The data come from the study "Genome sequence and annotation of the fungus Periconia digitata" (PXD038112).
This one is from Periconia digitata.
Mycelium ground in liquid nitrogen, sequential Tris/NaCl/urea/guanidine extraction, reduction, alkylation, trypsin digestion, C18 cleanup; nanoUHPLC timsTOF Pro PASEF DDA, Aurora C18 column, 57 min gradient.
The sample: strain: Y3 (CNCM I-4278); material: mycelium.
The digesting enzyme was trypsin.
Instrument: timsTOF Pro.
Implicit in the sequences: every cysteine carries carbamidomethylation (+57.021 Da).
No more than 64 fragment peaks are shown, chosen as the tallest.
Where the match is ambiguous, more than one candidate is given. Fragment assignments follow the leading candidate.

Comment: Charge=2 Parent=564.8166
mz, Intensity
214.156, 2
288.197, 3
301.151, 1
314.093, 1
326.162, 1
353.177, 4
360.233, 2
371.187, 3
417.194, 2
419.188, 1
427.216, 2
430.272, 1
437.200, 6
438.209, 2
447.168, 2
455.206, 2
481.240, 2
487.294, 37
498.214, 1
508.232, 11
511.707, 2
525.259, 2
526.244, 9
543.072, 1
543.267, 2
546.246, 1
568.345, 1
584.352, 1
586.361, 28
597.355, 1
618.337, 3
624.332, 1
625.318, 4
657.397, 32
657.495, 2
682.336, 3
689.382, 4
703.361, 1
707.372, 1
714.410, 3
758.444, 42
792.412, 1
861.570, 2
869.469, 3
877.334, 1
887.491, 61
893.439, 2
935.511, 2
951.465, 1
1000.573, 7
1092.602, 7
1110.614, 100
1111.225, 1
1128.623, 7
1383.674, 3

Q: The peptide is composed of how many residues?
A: A total of 11 residues.

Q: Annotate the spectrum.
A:
m/z 288.197: y2
m/z 430.272: y4
m/z 487.294: y5
m/z 586.361: y6
m/z 657.397: y7
m/z 758.444: y8
m/z 887.491: y9
m/z 1000.573: y10
m/z 371.187: b3
m/z 543.267: b5
m/z 869.469: y9-H2O
m/z 353.177: b3-H2O
m/z 455.206: b4-NH3
m/z 525.259: b5-H2O
m/z 526.244: b5-NH3
m/z 624.332: b6-H2O
m/z 625.318: b6-NH3
m/z 682.336: b7-NH3
m/z 214.156: a2
m/z 1128.623: prec

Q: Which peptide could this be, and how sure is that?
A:
#1 QLETAVGAAIR | 99%

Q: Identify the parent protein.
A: UTP--glucose-1-phosphate uridylyltransferase (PDIGIT_LOCUS7501, A0A9W4UDY4), residues 378 to 388.

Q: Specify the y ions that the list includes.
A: y2, y4, y5, y6, y7, y8, y9 and y10.

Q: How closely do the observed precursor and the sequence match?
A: The calculated m/z comes out at 564.8222, for an error of -9.9 ppm.